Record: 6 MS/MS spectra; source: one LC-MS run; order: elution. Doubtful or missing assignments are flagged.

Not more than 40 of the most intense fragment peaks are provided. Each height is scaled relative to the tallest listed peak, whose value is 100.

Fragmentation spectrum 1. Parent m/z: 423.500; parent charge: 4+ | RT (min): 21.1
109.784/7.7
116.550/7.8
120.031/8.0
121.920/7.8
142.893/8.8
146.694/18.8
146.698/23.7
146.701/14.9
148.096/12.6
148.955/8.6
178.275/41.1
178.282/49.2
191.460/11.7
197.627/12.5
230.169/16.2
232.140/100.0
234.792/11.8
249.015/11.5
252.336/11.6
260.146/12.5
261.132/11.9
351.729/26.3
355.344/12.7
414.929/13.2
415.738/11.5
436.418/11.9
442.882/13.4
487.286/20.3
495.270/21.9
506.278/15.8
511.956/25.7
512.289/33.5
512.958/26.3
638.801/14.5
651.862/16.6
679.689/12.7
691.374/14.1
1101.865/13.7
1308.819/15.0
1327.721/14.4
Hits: no confident match

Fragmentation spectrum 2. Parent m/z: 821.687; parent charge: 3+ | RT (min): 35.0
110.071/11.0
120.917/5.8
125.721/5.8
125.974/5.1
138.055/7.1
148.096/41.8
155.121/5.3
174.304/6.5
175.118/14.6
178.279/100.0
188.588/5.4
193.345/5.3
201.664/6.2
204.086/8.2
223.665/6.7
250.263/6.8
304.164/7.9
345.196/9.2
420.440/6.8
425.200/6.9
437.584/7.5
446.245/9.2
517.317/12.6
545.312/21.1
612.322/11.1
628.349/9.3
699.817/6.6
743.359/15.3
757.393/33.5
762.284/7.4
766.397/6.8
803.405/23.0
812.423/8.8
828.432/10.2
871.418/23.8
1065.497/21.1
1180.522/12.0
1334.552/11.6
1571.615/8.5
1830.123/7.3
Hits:
* (+229.16)-DTVM(+15.99)EAC(+57.02)C(+57.02)ADGHQMATQHR 99%
Assignments: 757.393 = b5-CH4SO+ | 871.418 = y7+ | 1065.497 = y9+ | 545.312 = b3+ | 743.359 = y6+ | 175.118 = y1+ | 517.317 = a3+ | 1180.522 = y10+ | 1334.552 = b10-CH4SO+ | 612.322 = y5+ | 110.071 = imm(H) | 828.432 = b6-CH4SO+ | 628.349 = b4-CH4SO+ | 345.196 = b1+ | 446.245 = b2+ | 1571.615 = y13+

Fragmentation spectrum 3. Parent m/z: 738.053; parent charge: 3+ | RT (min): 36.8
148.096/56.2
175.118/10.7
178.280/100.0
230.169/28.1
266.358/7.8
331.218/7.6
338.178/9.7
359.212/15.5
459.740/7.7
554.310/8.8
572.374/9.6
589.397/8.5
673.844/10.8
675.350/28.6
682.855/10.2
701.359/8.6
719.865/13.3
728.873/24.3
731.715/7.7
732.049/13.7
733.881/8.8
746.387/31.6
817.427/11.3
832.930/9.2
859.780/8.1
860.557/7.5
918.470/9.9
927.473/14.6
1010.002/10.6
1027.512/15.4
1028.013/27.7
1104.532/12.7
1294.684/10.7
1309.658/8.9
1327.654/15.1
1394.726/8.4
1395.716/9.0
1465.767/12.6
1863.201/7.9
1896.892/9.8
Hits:
* (+229.16)-ESTQAATGEC(+57.02)SATVGK(+229.16)R selected as M+1 99%
Assignments: 746.387 = b5+ | 675.350 = b4+ | 230.169 = tag ion | 359.212 = b1+ | 732.049 = prec-NH3+++ | 1104.532 = b9+ | 1465.767 = y12+ | 817.427 = b6+ | 175.118 = y1+ | 1010.002 = b16-H2O++ | 918.470 = b7+ | 572.374 = y3-NH3+ | 832.930 = y14++ | 554.310 = y8++ | 589.397 = y3+ | 1394.726 = y11+ | 731.715 = prec-H2O+++ | 331.218 = a1+ | 860.557 = y6+

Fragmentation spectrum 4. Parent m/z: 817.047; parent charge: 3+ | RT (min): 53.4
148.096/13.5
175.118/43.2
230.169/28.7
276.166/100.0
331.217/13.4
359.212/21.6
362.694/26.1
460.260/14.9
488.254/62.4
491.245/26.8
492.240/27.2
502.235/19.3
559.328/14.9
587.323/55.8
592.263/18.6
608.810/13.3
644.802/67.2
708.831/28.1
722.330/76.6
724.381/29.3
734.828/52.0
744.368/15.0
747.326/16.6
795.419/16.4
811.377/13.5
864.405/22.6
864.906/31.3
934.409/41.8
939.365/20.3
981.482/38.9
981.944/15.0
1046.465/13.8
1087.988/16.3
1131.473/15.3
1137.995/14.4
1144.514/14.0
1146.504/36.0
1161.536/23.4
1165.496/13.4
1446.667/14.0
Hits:
* (+229.16)-EEVHAADLGDQVPDTESETR and a sodium ion in place of a proton (+21.982 Da), position not fixed by the fragments 90%
Assignments: 276.166 = y2+ | 722.330 = y6+ | 644.802 = b10++ | 488.254 = b2+ | 587.323 = b3+ | 175.118 = y1+ | 934.409 = y8+ | 864.906 = b14++ 13C | 724.381 = b4+ | 230.169 = tag ion | 708.831 = b11++ | 492.240 = y4+ | 362.694 = b4++ | 1161.536 = y10+ | 864.405 = b14++ | 359.212 = b1+ | 502.235 = b7++ | 795.419 = b5+ | 559.328 = a3+ | 460.260 = a2+ | 1144.514 = y10-NH3+ | 1446.667 = y13+ | 811.377 = prec-NH3+++ | 331.217 = a1+

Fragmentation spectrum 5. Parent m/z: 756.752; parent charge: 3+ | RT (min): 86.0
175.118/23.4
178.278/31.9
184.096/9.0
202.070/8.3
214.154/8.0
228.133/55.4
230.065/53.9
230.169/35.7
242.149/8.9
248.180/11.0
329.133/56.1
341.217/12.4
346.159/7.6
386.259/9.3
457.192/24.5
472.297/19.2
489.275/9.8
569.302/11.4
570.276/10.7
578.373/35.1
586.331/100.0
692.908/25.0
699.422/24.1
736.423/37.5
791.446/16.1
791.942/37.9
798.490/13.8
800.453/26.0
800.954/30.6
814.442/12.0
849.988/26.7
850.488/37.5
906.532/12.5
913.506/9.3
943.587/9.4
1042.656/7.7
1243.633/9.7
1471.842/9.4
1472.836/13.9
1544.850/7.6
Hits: no reliable match

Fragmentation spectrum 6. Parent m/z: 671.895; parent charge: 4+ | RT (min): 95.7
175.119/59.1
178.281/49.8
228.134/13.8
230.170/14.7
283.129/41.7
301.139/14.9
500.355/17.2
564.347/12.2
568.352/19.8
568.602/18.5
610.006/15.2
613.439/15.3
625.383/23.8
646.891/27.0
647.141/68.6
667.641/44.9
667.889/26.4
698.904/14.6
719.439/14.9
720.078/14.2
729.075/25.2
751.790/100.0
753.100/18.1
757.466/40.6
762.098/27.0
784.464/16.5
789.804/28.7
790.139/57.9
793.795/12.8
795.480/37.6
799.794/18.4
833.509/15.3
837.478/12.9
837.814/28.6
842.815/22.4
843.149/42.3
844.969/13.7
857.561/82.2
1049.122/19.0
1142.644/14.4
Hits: no confident match

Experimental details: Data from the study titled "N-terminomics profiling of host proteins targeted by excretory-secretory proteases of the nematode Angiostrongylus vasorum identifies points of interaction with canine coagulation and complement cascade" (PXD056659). The study's record names Canis lupus familiaris and Angiostrongylus vasorum. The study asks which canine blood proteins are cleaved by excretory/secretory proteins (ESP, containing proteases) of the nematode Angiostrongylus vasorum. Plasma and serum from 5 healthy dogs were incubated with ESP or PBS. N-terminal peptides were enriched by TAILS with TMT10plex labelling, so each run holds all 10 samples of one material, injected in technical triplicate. The sample: material: serum; health: healthy; tmt channels: Angiostrongylus vasorum ESP-treated and PBS control, 5 dogs each; extract: post-polymer N-terminal peptides (TAILS). The digestion used trypsin. Fragmentation by HCD; spectra measured on Orbitrap Fusion Lumos.